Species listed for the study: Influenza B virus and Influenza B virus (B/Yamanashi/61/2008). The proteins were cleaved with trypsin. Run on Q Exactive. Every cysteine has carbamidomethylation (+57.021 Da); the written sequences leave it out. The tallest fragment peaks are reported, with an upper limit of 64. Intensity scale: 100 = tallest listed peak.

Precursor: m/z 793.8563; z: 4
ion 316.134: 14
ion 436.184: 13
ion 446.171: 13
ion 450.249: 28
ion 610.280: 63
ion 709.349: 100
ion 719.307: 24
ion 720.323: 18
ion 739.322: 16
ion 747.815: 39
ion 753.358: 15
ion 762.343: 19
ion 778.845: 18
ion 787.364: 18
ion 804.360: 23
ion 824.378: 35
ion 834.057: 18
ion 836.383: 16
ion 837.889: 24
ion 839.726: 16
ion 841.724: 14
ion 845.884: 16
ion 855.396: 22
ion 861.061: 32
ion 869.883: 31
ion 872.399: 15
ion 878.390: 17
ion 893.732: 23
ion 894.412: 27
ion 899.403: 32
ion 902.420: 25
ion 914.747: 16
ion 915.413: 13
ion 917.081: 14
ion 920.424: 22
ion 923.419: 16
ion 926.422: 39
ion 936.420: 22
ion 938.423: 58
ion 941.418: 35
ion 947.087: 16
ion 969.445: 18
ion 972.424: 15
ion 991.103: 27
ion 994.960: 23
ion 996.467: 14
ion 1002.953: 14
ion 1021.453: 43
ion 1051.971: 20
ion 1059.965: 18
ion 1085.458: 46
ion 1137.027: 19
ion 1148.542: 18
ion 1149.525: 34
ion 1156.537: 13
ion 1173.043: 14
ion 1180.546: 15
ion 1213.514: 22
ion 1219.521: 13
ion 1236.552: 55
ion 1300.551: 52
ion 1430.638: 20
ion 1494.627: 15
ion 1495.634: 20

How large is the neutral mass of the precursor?
Result 3171.396 Da; calc: (m/z − 1.00728) × 4.

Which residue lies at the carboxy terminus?
Arginine, i.e. R.

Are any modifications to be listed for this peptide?
Yes. Reportable: oxidation on M3 and oxidation on M21.

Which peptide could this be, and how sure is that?
TTM(ox)GSDGFSGLNHIMIGHSQM(ox)NDVCFQR, confident, 99%

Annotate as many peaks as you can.
709.349 [y5], 610.280 [y4], 938.423 [y7], 1236.552 [y10-CH4SO], 1300.551 [y10], 1085.458 [y8], 1021.453 [y8-CH4SO], 926.422 [y15 2+], 747.815 [y12 2+], 824.378 [y6], 1149.525 [y9-CH4SO], 869.883 [y14 2+], 450.249 [y3], 719.307 [y11 2+], 804.360 [y13 2+], 893.732 [y23 3+], 994.960 [y16 2+], 1213.514 [y9], 855.396 [y22 3+], 1051.971 [y17 2+], 1495.634 [y12 isotope], 1430.638 [y12-CH4SO], 1137.027 [y19 2+], 787.364 [y20 3+], 1148.542 [y20-CH4SO 2+], 836.383 [y21 3+], 1180.546 [y20 2+], 1494.627 [y12]

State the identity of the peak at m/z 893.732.
Identity of m/z 893.732: y23 3+ - the last 23 residues (DGFSGLNHIMIGHSQMNDVCFQR), charge 3+.

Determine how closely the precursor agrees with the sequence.
We calculate m/z 793.8480, so the error is +10.4 ppm.